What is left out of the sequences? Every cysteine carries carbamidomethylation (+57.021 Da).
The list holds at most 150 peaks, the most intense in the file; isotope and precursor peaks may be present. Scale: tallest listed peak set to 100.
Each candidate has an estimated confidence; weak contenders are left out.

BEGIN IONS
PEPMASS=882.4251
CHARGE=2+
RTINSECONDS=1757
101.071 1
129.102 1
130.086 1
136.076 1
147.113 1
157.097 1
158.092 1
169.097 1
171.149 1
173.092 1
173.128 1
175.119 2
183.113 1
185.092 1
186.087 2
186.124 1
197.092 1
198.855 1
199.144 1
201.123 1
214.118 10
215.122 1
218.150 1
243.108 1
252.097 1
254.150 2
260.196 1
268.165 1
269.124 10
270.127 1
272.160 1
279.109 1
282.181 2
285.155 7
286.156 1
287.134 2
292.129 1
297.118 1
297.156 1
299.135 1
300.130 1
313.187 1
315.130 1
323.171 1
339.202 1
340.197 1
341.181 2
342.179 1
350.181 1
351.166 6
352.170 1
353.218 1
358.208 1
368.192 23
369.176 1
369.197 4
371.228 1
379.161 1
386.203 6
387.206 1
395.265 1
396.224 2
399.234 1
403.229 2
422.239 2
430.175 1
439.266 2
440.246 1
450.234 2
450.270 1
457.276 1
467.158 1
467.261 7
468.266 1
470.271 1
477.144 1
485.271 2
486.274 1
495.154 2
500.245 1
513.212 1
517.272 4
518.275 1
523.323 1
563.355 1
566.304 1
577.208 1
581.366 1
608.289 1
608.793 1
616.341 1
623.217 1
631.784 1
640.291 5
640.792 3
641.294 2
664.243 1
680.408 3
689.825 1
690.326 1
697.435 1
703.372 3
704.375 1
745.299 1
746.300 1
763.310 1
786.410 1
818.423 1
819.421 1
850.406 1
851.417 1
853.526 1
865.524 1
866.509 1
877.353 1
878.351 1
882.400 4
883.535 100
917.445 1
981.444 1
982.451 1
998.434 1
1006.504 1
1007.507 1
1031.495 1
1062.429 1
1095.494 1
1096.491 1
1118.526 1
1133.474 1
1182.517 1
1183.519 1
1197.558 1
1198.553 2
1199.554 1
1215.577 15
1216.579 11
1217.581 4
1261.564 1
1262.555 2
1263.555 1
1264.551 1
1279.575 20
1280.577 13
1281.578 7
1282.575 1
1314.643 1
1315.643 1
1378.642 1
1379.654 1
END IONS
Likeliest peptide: VNATVPSNMM[Oxidation]SVNGQAK (confidence 0.95)
Formula: C71H122N22O26S2
Precursor error: +0.8 ppm
Backbone bonds with an ion: 14 of 16
From protein: Golgi resident protein GCP60 (ACBD3, Q9H3P7)
Position in protein: 323-339
Organism: Homo sapiens
Measured neutral mass: 1762.836 Da
Residues whose order the peaks leave open: V1-N2, G14-Q15
Peak identities: 368.19: b4-H2O, 1279.58: y12, 1215.58: y12-CH4SO, 1280.58: y12 13C, 1216.58: y12-CH4SO 13C, 214.12: b2, 269.12: NAT-H2O internal, 1281.58: y12 13C2, 285.16: b3, 467.26: b5-H2O, 386.20: b4, 640.29: y12++, 517.27: y5, 1217.58: y12-CH4SO 13C2, 369.20: b4-H2O 13C, 640.79: y12++ 13C, 703.37: y7, 254.15: ATV-H2O internal, 186.09: NA internal, 1262.56: y12-NH3, 485.27: b5, 403.23: y4, 287.13: NAT internal, 641.29: y12++ 13C2, 616.34: y6, 1263.56: y12-NH3 13C, 850.41: y8, 197.09: b2-NH3, 457.28: a5, 1182.52: y11, 218.15: y2, 1261.56: y12-H2O, 786.41: y8-CH4SO, 1095.49: y10, 201.12: y2-NH3, 358.21: a4, 981.44: y9, 147.11: y1, 387.21: b4 13C, 430.18: PSNM internal, 577.21: PSNMM[Oxidation] internal, 369.18: b4-NH3, 270.13: NAT-H2O internal 13C, 704.38: y7 13C, 1378.64: y13, 608.29: y12-CH4SO++, 1379.65: y13 13C, 299.14: PSN internal, 631.78: y12-NH3++, 129.10: y1-H2O, 185.09: PS internal, 468.27: b5-H2O 13C, 917.45: y9-CH4SO, 1118.53: y11-CH4SO, 1264.55: y12-NH3 13C2, 173.09: AT internal, 1183.52: y11 13C, 982.45: y9 13C, 518.28: y5 13C, 158.09: NA-CO internal, 215.12: b2 13C, 1314.64: y13-CH4SO, 1031.50: y10-CH4SO, 500.25: y5-NH3, 1096.49: y10 13C, 1315.64: y13-CH4SO 13C, 689.83: y13++, 101.07: imm. Q, 186.12: a2, 130.09: y1-NH3, 690.33: y13++ 13C, 157.10: PS-CO internal, 486.27: b5 13C, 272.16: ATV internal, 286.16: b3 13C, 608.79: y12-CH4SO++ 13C, 1282.58: y12 13C3, 300.13: NGQ internal, 664.24: PSNMM[Oxidation]S internal

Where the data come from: Sampled organism(s): Homo sapiens. The digestion used trypsin. The fragmentation method was HCD.